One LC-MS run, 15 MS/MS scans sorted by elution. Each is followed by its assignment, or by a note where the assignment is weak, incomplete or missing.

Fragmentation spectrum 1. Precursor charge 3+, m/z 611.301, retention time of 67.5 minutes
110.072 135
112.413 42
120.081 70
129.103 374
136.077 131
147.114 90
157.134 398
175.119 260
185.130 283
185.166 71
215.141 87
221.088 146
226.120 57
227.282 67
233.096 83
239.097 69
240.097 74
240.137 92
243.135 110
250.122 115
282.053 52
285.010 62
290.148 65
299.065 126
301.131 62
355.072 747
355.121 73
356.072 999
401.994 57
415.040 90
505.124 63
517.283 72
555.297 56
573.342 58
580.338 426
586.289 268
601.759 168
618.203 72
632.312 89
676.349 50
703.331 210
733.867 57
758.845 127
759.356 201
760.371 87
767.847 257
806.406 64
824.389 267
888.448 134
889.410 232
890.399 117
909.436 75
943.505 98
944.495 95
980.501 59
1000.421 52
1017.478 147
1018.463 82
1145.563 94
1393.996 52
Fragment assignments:
- 157.134: a2
- 175.119: y1
- 185.130: b2
- 290.148: y2
- 517.283: y4
- 632.312: y5
- 703.331: y11^2
- 758.845: y12-H2O^2
- 760.371: y6
- 767.847: y12^2
- 824.389: y13^2
- 889.410: y7
- 943.505: b8
- 1000.421: y8-NH3
- 1017.478: y8
- 1145.563: y9
Putative peptide: ALIEMEKQQ(+0.98)QDQVDR
Estimated confidence: 90%
Could also be: ALIEMEKQQQ(+0.98)DQVDR (5%)
Monoisotopic mass: 1830.8782 Da
Explained intensity: 31%
Observed mass: 1830.881 Da

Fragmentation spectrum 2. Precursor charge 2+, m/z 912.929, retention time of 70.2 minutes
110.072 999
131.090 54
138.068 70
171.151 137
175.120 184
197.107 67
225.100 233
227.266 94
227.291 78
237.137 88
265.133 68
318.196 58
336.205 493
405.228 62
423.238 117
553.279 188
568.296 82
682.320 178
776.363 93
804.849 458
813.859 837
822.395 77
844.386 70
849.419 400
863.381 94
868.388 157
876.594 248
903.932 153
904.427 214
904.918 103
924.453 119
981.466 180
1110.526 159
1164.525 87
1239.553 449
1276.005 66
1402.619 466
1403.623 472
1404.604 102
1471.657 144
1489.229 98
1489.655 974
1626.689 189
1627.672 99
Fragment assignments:
- 110.072: H immonium
- 171.151: a2
- 175.120: y1
- 225.100: internal-HS
- 237.137: internal-VH
- 318.196: b3-H2O
- 336.205: b3
- 405.228: b4-H2O
- 423.238: b4
- 553.279: y4
- 568.296: b5-H2O
- 682.320: y5
- 804.849: y12-H2O^2
- 813.859: y12^2
- 844.386: b7
- 863.381: y13^2
- 868.388: y6
- 903.932: parent-H2O^2
- 904.427: parent-NH3^2
- 981.466: y7
- 1110.526: y8
- 1239.553: y9
- 1402.619: y10
- 1403.623: y10 13C
- 1471.657: y11-H2O
- 1489.655: y11
- 1626.689: y12
Putative peptide: VVHSYEELE(+57.02)ENYTR
Estimated confidence: 75%
Observed mass: 1823.843 Da

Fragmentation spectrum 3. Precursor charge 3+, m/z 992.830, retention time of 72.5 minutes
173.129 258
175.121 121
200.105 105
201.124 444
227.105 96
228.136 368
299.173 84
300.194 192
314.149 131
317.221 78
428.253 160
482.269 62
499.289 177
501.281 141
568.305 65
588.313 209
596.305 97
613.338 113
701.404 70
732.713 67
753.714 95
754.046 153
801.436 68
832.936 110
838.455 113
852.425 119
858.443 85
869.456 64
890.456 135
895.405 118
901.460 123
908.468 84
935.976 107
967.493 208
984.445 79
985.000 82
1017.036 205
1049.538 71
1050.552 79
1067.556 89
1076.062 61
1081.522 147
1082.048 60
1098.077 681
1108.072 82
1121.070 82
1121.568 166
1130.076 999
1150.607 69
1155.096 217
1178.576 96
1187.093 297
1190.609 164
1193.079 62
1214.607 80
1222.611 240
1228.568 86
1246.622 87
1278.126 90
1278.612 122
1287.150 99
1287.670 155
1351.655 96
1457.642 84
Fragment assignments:
- 173.129: a2
- 175.121: y1
- 201.124: b2
- 299.173: internal-VQA
- 300.194: b3
- 314.149: internal-QAN
- 428.253: b4
- 482.269: b5-NH3
- 499.289: b5
- 501.281: y4
- 588.313: y5
- 596.305: b6-NH3
- 613.338: b6
- 701.404: y6
- 832.936: y14^2
- 838.455: y7
- 890.456: y15^2
- 1049.538: b10-NH3
- 1050.552: y9-NH3
- 1067.556: y9
- 1150.607: y10-CH4SO
- 1214.607: y10
- 1278.126: b23-H2O^2
- 1278.612: b23-NH3^2
- 1287.150: b23^2
- 1287.670: y11-CH4SO
- 1351.655: y11
Putative peptide: SLVQANPE(+57.02)VAMDSIIHM(+15.99)TQHISPTQR
Estimated confidence: 55%
Could also be: SLVQANPEVAM(+57.02)DSIIHM(+15.99)TQHISPTQR (10%); SLVQANPEVAMD(+57.02)SIIHM(+15.99)TQHISPTQR (5%)
Observed mass: 2975.468 Da

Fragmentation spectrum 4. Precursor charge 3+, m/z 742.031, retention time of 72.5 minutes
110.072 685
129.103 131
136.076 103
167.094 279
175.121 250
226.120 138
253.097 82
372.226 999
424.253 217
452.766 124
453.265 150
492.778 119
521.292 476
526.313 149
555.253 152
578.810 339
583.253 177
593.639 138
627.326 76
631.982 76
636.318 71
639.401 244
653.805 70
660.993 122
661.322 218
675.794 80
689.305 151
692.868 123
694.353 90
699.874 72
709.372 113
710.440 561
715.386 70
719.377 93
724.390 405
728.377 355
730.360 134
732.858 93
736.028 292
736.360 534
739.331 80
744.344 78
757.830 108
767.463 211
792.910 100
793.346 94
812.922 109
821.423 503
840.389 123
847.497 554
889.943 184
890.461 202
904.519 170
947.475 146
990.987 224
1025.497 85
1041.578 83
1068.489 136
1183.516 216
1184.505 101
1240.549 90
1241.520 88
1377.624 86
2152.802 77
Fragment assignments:
- 110.072: H immonium
- 175.121: y1
- 226.120: b3-H2O
- 253.097: internal-DH
- 372.226: y3-NH3
- 424.253: y7^2
- 521.292: y8^2
- 526.313: y4
- 578.810: y9^2
- 583.253: b6
- 627.326: y10-H2O^2
- 636.318: y10^2
- 639.401: y5
- 660.993: y16^3
- 661.322: y16^3 13C
- 689.305: b12^2
- 692.868: y11^2
- 710.440: y6
- 719.377: y12-H2O^2
- 728.377: y12^2
- 736.028: parent-H2O^3
- 736.360: parent-NH3^3
- 757.830: b13^2
- 793.346: b14^2
- 812.922: y13-NH3^2
- 821.423: y13^2
- 840.389: b8
- 847.497: y7
- 889.943: y14^2
- 947.475: y15^2
- 990.987: y16^2
- 1025.497: b18^2
- 1041.578: y8
- 1068.489: b10
- 1183.516: b11
Putative peptide: SGVSDHWALDDH(+57.02)HALHLTR
Estimated confidence: 60%
Could also be: SGVSDHWALDDHH(+57.02)ALHLTR (10%)
Observed mass: 2223.071 Da

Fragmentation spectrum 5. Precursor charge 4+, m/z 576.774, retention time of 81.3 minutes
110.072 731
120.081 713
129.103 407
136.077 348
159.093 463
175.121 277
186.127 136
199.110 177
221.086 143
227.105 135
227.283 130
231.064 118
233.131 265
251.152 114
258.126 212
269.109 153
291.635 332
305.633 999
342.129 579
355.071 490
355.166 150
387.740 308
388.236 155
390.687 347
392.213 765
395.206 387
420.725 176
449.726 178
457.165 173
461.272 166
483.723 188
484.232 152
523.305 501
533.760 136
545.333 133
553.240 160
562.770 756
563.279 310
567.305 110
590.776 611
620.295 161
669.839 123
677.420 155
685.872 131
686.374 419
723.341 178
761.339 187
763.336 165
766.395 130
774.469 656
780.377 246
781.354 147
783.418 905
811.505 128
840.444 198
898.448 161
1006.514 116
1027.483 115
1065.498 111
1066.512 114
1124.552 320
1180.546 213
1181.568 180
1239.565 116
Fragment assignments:
- 110.072: H immonium
- 120.081: F immonium
- 136.077: Y immonium
- 159.093: W immonium
- 175.121: y1
- 186.127: internal-KG
- 199.110: internal-PE-CO
- 227.105: internal-PE
- 258.126: internal-AW
- 269.109: b2
- 305.633: b4^2
- 342.129: internal-DPE
- 355.166: b5^2
- 390.687: b6^2
- 392.213: y6^2
- 395.206: y3
- 449.726: y7^2
- 483.723: b7^2
- 523.305: y4
- 562.770: y9^2
- 590.776: b9^2
- 620.295: y10^2
- 686.374: y5
- 761.339: b12^2
- 766.395: y6-NH3
- 780.377: b6
- 783.418: y6
- 898.448: y7
- 1027.483: y8
- 1065.498: b8
- 1124.552: y9
- 1180.546: b9
- 1239.565: y10
Putative peptide: HMFH(+57.02)VAWVDPEDPYKGYR
Estimated confidence: 65%
Observed mass: 2303.067 Da

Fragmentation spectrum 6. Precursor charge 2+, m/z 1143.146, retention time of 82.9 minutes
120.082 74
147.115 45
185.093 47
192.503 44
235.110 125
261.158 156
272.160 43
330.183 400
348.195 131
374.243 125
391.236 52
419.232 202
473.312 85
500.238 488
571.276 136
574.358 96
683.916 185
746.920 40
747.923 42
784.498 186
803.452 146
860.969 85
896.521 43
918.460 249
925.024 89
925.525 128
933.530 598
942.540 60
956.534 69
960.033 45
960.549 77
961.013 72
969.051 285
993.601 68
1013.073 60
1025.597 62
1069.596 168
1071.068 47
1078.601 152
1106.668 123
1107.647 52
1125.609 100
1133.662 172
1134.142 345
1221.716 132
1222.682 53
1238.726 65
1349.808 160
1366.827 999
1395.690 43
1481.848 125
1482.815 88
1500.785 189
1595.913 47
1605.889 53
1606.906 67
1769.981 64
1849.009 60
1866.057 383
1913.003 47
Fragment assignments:
- 120.082: F immonium
- 147.115: y1
- 185.093: internal-PS
- 235.110: b2
- 261.158: y2
- 272.160: internal-SIA
- 330.183: b3-H2O
- 348.195: b3
- 374.243: y3
- 391.236: a4
- 419.232: b4
- 473.312: y4
- 500.238: internal-PSSLD
- 574.358: y5
- 683.916: y12^2
- 784.498: y7
- 918.460: b9
- 925.024: y17-NH3^2
- 925.525: y17-NH3^2 13C
- 933.530: y17^2
- 969.051: y18^2
- 1025.597: y19^2
- 1069.596: b20^2
- 1134.142: parent-NH3^2
- 1349.808: y12-NH3
- 1366.827: y12
- 1481.848: y13
- 1500.785: b14
- 1866.057: y17
Putative peptide: FSIAPSSLDPSNRKPLTVLNK at M+1
Estimated confidence: 99%
Monoisotopic mass: 2283.2587 Da
Explained intensity: 73%
Observed mass: 2284.277 Da (M+1 peak)

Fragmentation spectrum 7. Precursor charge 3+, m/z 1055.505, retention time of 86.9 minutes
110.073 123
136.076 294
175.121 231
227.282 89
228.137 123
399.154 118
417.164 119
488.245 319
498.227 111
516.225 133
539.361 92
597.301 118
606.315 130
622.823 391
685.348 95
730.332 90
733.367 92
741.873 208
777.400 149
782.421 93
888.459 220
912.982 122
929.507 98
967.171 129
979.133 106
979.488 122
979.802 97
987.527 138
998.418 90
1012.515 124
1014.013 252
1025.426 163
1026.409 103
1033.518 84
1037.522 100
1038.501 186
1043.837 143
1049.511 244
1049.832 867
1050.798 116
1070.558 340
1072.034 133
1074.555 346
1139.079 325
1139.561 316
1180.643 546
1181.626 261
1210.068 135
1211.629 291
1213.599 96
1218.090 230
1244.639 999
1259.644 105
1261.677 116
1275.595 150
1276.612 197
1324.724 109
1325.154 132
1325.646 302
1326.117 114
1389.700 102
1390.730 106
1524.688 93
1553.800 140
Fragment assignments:
- 110.073: H immonium
- 175.121: y1
- 399.154: b4-H2O
- 417.164: b4
- 488.245: y4
- 498.227: b5-H2O
- 516.225: b5
- 597.301: y11-H2O^2
- 606.315: y11^2
- 730.332: b7
- 888.459: y8
- 987.527: y9
- 1049.511: parent-H2O^3
- 1049.832: parent-NH3^3
- 1074.555: y10
- 1211.629: y11
- 1218.090: y21^2
- 1275.595: y22^2
- 1324.724: y12
- 1325.154: y23^2
- 1325.646: y23^2 13C
Putative peptide: ETGEVVDC(+57.02)HLSD(-18.01)M(+15.99)LQQLHSVNASKPSER
Estimated confidence: 25%
Could also be: ETGEVVDC(+57.02)HLS(-18.01)DM(+15.99)LQQLHSVNASKPSER (10%); ETGEVVDC(+57.02)H(+15.99)LS(-18.01)DMLQQLHSVNASKPSER (5%)
Observed mass: 3163.493 Da

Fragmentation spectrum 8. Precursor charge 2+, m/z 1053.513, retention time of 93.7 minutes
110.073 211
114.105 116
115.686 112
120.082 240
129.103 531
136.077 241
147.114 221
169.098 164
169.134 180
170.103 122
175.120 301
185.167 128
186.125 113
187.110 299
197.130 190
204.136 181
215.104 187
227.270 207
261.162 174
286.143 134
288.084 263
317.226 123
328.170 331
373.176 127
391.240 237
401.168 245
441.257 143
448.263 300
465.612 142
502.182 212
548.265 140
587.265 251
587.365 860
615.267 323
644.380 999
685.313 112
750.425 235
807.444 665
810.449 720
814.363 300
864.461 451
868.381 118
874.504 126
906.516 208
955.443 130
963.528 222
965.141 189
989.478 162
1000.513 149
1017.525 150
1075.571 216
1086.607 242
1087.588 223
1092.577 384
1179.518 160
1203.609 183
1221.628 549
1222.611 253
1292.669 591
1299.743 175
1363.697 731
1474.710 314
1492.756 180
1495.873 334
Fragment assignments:
- 129.103: y1-H2O
- 136.077: Y immonium
- 147.114: y1
- 187.110: a2
- 215.104: b2
- 286.143: internal-DGL
- 288.084: internal-DDG
- 328.170: internal-PVM
- 391.240: y3
- 401.168: internal-DDGL
- 441.257: internal-PVMI
- 502.182: b5
- 587.365: y5
- 615.267: b6
- 750.425: y6
- 807.444: y7
- 814.363: b8
- 868.381: b9-NH3
- 906.516: y8
- 1092.577: y9
- 1203.609: y10-H2O
- 1221.628: y10
- 1292.669: y11
- 1363.697: y12
Putative peptide: DVDDGLQAAEE(+57.02)VGYPVMIK
Estimated confidence: 50%
Could also be: DVDDGLQAAEEVGYPVMIK(+57.02) (20%)
Observed mass: 2105.011 Da

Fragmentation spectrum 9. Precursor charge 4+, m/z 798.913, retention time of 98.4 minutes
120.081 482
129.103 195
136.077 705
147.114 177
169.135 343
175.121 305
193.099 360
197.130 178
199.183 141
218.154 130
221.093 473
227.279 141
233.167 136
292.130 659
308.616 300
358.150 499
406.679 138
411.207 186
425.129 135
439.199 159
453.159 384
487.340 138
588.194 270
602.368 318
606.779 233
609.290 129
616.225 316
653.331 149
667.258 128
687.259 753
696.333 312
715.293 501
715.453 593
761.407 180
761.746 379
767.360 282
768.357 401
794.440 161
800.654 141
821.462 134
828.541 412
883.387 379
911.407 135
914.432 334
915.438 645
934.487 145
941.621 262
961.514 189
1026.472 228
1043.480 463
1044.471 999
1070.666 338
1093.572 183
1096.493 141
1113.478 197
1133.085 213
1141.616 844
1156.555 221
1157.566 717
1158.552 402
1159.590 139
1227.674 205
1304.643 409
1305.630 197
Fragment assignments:
- 136.077: Y immonium
- 175.121: y1
- 308.616: b5^2
- 358.150: b6^2
- 406.679: b7^2
- 453.159: b4
- 487.340: y4
- 602.368: y5
- 616.225: b5
- 715.293: b6
- 715.453: y6
- 761.407: y21^3
- 761.746: y21^3 13C
- 794.440: y22^3
- 828.541: y7
- 911.407: b8
- 941.621: y8
- 1070.666: y9
- 1133.085: y21-NH3^2
- 1141.616: y21^2
Putative peptide: M(+15.99)AD(-18.01)HYVPVPGGPNNNNYANVELILDIAKR
Estimated confidence: 35%
Observed mass: 3191.623 Da

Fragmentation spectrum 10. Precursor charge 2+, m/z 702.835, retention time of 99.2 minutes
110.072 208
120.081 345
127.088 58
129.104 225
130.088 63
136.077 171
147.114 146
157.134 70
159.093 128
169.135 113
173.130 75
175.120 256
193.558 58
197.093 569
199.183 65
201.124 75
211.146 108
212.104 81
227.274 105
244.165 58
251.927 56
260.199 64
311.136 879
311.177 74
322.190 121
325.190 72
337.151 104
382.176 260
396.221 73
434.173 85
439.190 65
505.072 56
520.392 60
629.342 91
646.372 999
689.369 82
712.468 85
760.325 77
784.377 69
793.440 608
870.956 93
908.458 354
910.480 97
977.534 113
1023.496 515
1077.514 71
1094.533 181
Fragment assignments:
- 120.081: F immonium
- 175.120: y1
- 197.093: b2
- 212.104: internal-PN
- 311.136: b3
- 322.190: y2
- 325.190: internal-PNL
- 382.176: b4
- 629.342: y5-NH3
- 646.372: y5
- 793.440: y6
- 1023.496: y8
- 1077.514: y9-NH3
- 1094.533: y9
Putative peptide: VN(-17.03)NADDFPNLFR
Estimated confidence: 70%
Observed mass: 1403.655 Da

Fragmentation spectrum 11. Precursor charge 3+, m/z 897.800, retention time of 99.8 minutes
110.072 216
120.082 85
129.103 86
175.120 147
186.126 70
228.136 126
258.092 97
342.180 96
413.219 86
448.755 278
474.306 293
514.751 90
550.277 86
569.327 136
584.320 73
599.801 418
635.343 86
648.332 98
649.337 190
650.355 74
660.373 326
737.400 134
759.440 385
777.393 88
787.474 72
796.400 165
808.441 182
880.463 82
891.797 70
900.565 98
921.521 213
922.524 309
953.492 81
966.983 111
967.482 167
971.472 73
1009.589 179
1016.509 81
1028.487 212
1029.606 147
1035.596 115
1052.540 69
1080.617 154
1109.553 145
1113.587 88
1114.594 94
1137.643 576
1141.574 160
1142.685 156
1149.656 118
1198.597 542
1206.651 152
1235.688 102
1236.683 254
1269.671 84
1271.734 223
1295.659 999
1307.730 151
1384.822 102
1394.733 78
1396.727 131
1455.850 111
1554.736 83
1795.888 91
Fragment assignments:
- 110.072: H immonium
- 175.120: y1
- 228.136: b2
- 448.755: y8^2
- 474.306: y4
- 569.327: y11^2
- 584.320: b5
- 648.332: b12^2
- 649.337: y12^2
- 660.373: y6
- 759.440: y7
- 796.400: b7
- 891.797: parent-H2O^3
- 966.983: b18^2
- 967.482: b18^2 13C
- 1009.589: y9
- 1016.509: b19^2
- 1080.617: y10
- 1109.553: b21^2
- 1137.643: y11
- 1295.659: b12
- 1394.733: b13
- 1396.727: y13
- 1554.736: b14
- 1795.888: b17
Putative peptide: VQAERPDT(-18.01)M(+15.99)LGVVC(+57.02)GALHVADVSLR
Estimated confidence: 80%
Observed mass: 2690.378 Da

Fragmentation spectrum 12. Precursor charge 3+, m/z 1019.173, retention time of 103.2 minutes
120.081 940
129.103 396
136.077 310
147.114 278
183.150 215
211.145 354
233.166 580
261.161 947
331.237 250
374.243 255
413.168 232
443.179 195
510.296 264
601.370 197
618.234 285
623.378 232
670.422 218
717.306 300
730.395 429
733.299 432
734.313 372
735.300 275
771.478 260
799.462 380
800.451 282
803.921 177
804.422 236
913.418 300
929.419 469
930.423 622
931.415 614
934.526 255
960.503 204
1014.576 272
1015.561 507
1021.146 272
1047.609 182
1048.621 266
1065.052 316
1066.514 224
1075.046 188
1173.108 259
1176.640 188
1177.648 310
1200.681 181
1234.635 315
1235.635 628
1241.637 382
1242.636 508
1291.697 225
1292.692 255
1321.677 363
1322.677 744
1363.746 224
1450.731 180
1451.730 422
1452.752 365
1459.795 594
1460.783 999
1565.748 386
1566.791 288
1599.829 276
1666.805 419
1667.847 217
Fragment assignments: none made
Putative peptide: none found
Observed mass: 3054.497 Da

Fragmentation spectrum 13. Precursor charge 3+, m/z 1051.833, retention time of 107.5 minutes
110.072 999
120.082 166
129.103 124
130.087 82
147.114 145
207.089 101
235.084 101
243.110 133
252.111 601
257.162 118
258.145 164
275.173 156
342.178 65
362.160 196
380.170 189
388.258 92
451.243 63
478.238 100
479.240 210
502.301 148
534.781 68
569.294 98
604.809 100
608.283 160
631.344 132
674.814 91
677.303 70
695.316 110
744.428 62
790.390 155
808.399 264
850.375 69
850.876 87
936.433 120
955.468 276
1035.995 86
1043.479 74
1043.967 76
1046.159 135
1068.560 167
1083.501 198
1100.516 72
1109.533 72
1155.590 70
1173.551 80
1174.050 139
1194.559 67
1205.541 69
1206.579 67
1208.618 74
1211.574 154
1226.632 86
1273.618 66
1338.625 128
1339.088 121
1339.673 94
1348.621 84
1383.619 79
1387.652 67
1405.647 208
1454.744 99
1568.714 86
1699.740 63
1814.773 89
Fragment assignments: none made
Putative peptide: no reliable match
Observed mass: 3152.477 Da

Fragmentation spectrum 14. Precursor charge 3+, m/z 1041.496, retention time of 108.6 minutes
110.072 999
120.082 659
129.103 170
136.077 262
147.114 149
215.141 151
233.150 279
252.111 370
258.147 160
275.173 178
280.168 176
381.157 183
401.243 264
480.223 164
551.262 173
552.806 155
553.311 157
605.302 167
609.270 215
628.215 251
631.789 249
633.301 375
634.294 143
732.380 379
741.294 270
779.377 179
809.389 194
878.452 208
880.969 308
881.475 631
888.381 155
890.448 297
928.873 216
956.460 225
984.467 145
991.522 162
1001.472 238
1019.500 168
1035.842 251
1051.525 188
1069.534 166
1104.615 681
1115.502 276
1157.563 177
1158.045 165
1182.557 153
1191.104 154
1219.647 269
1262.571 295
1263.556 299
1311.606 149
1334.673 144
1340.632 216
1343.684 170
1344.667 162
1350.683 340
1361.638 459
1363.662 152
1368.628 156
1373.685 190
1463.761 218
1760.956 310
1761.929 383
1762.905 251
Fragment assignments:
- 110.072: H immonium
- 120.082: F immonium
- 129.103: y1-H2O
- 136.077: Y immonium
- 147.114: y1
- 252.111: b2
- 258.147: y2-NH3
- 275.173: y2
- 381.157: b3
- 480.223: b4
- 605.302: b11-H2O^2
- 609.270: b5
- 809.389: b7
- 956.460: b8
- 1035.842: parent-NH3^3
- 1051.525: y8
- 1069.534: b9
- 1157.563: y19^2
- 1373.685: y11
Putative peptide: HNQ(+0.98)VESIFLSAIDMYGHQFC(+57.02)IENLQK
Estimated confidence: 85%
Monoisotopic mass: 3121.4637 Da
Explained intensity: 31%
Observed mass: 3121.466 Da

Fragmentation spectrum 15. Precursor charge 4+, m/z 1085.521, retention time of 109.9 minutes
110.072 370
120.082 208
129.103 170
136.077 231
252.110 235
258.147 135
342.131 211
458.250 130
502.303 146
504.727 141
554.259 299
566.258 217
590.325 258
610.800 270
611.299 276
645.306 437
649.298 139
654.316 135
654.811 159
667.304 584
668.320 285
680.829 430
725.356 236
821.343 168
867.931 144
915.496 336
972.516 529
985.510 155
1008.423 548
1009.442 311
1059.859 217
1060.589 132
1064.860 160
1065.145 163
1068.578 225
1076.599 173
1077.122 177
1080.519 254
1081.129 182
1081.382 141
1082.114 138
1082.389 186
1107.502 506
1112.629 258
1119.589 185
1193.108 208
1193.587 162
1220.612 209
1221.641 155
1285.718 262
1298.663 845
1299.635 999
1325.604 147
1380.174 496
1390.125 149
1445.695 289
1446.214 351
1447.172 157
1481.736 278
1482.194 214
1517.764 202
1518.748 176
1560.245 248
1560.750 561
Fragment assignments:
- 110.072: H immonium
- 120.082: F immonium
- 136.077: Y immonium
- 342.131: internal-PED
- 458.250: y8^2
- 504.727: b9^2
- 554.259: b10^2
- 566.258: b5
- 590.325: y5
- 610.800: b11^2
- 611.299: b11^2 13C
- 645.306: b12-H2O^2
- 649.298: b6-H2O
- 654.316: b12^2
- 667.304: b6
- 680.829: b13-H2O^2
- 725.356: b14^2
- 915.496: y8
- 972.516: y9
- 1008.423: b9
- 1107.502: b10
- 1119.589: y10
- 1220.612: y11
- 1298.663: y23^2
- 1380.174: y24^2
- 1445.695: y25^2
- 1560.245: b28^2
- 1560.750: b28^2 13C
Putative peptide: HGE(+14.02)EVTPEDVLSAAMYPDVFAHFKDFTATFGPLDSLNTR
Estimated confidence: 20%
Could also be: HGEE(+14.02)VTPEDVLSAAMYPDVFAHFKDFTATFGPLDSLNTR (20%)
Observed mass: 4338.055 Da

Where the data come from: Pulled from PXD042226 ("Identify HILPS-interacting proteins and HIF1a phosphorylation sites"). Species sampled: Homo sapiens. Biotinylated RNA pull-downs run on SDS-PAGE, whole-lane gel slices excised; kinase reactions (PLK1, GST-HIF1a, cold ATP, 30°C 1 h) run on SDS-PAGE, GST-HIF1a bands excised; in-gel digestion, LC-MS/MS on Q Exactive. Sample details: material: RNA pull-down eluate; treatment: bait: biotinylated sense HILPS RNA. Proteins were digested with trypsin. Recorded with HCD fragmentation (instrument: Q Exactive).